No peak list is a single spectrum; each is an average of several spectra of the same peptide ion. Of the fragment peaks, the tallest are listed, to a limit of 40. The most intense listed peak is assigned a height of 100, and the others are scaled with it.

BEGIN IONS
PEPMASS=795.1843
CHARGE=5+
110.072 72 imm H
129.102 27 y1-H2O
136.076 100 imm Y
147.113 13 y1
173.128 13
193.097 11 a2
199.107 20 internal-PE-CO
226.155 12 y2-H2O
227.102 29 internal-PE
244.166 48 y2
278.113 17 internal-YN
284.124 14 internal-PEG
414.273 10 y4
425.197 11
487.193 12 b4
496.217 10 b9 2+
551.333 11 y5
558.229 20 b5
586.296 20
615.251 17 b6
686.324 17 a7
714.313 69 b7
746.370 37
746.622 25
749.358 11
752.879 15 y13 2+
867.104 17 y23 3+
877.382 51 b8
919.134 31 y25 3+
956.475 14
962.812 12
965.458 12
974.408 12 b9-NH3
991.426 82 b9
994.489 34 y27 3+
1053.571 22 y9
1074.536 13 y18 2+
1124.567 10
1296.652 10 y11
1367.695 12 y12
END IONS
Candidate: GYEHAGVYNPEGVGGTHVMYVLHHADQPELYHGLPK
Confidence in the match: fairly confident, 90%
Alternatives: -
Matched intensity: 83% | Cleavages seen: 17 of 35 | From protein: Formate dehydrogenase, nitrate-inducible, iron-sulfur subunit (fdnH, P0AAJ3) | Location: 207-242 | Protein's organism: Escherichia coli

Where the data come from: Origin (species): Escherichia coli. Which fragmentation method? HCD.